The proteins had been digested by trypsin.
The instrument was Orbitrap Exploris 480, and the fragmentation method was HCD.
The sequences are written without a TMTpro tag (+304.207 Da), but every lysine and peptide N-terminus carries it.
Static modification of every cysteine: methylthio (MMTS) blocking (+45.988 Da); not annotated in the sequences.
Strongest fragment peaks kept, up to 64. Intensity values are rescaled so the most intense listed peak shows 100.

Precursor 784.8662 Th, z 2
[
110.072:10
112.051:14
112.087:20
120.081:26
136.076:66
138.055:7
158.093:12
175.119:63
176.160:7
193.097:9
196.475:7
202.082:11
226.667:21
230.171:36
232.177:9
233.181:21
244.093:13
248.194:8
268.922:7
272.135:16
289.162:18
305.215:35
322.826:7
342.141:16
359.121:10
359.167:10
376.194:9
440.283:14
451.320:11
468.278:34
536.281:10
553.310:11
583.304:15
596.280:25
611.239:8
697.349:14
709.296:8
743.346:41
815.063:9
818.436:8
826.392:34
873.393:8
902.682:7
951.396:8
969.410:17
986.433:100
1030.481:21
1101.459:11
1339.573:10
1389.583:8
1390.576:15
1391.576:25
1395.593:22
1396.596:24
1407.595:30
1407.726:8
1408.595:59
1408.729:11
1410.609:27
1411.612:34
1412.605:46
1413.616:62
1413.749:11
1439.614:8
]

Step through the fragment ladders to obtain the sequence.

Precursor: m/z 784.8662; charge: 2+; neutral mass: 1567.718 Da.

In the y series, reading runs from the C-terminus and begins at water plus a proton (19.018):
y1 175.119: +156.101 = R
y2 289.162: +114.043 = N
y3 376.194: +87.032 = S
y5 596.280: +220.086 = a gap that may be G + Y (this step gives no order)
y6 743.346: +147.066 = F
y8 986.433: +243.087 = a gap that may be D + Q, or E + N, or G + W (this step gives no order)
y9 1101.459: +115.026 = D
Difference between MH+ and the last y ion: 467.27 = Y with the terminal +304.21

b ladder, read from the N-terminal end, beginning with a proton (1.007):
b1 468.278: +467.271 = Y with the terminal +304.21
b2 583.304: +115.026 = D
b3 697.349: +114.045 = N
b4 826.392: +129.043 = E
b6 1030.481: +204.089 = a gap that may be F + G (this step gives no order)

b 1030.481 plus y 596.280 differs from the neutral mass plus two protons by 57.03 = G
b 1030.481 plus y 376.194 differs from the neutral mass plus two protons by 163.06 = Y

Match = YDNEFGYSNR, mass (calc.) = 1567.723 Da.

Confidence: confident
Fragment matches:
* 986.43 = y8+
* 136.08 = imm Y
* 175.12 = y1+
* 743.35 = y6+
* 305.22 = cleaved tag
* 826.39 = b4+
* 468.28 = b1+
* 120.08 = imm F
* 596.28 = y5+
* 1030.48 = b6+
* 112.09 = imm R-NH3
* 289.16 = y2+
* 969.41 = y8-NH3+
* 272.14 = y2-NH3+
* 583.30 = b2+
* 440.28 = a1+
* 697.35 = b3+
* 244.09 = int. NE
* 158.09 = y1-NH3+
* 1101.46 = y9+
* 202.08 = int. SN
* 359.17 = y3-NH3+
* 359.12 = int. DNE
* 376.19 = y3+